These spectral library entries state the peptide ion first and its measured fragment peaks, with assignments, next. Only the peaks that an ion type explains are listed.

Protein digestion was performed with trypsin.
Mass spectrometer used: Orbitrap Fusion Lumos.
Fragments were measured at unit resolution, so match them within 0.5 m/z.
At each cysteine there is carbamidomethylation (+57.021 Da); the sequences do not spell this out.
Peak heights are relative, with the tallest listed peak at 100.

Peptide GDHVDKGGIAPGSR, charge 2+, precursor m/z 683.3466
310.1 18 = b(3)+
409.3 17 = b(4)+
416.2 15 = y(4)+
487.3 11 = y(5)+
524.3 19 = b(5)+
596.5 100 = b(13)++
657.4 20 = y(7)+
674.5 56 = prec-H2O++
714.4 53 = y(8)+
842.5 46 = y(9)+
950.5 14 = b(10)+
957.5 73 = y(10)+
1056.7 33 = y(11)+
Confidence: confident, 99%